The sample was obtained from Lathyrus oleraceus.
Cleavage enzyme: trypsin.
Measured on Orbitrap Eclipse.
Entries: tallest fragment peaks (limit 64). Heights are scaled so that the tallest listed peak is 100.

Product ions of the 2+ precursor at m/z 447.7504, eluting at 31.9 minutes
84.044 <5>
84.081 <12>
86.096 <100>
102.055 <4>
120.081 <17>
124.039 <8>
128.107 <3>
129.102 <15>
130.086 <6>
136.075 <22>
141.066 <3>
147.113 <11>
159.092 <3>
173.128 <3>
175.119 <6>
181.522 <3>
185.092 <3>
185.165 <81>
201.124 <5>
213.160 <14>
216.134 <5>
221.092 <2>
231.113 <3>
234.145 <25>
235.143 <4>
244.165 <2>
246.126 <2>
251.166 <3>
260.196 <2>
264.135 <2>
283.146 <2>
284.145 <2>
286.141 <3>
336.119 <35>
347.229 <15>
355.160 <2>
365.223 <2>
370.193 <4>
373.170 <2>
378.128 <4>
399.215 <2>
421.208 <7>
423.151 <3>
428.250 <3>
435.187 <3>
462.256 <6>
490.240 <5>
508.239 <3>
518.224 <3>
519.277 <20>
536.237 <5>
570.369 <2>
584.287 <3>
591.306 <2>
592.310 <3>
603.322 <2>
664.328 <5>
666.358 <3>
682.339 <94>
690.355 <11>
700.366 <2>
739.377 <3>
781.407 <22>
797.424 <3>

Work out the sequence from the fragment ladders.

From precursor m/z 447.7504 and charge 2+, the neutral mass comes to 893.486 Da.

Here is the y series, read from the C-terminus and starting from water plus a proton (19.018):
y1 147.113: +128.095 = K
y2 234.145: +87.032 = S
y3 347.229: +113.084 = L/I
y4 462.256: +115.027 = D
y5 519.277: +57.021 = G
y6 682.339: +163.062 = Y
y7 781.407: +99.068 = V
Subtracting the last y ion from MH+: 113.09 = L/I

Spectrum assigned to IVYGDLSK (calc. 893.486 Da). The masses do not tell L from I, so that choice is not read from the ladders.

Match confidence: near certain, 99%
Labelled peaks:
| m/z | ion |
|---|---|
| 147.113 | y1+ |
| 234.145 | y2+ |
| 347.229 | y3+ |
| 462.256 | y4+ |
| 519.277 | y5+ |
| 682.339 | y6+ |
| 781.407 | y7+ |
| 213.160 | b2+ |
| 129.102 | y1-H2O+ |
| 130.086 | y1-NH3+ |
| 216.134 | y2-H2O+ |
| 664.328 | y6-H2O+ |
| 185.165 | a2+ |
| 173.128 | int LS-CO |
| 201.124 | int LS |
| 221.092 | int YG |
| 286.141 | int GDL |
| 336.119 | int YGD |
| 373.170 | int GDLS |
| 435.187 | int VYGD |
| 84.081 | imm. K-NH3 |
| 86.096 | imm. L/I |
| 136.075 | imm. Y |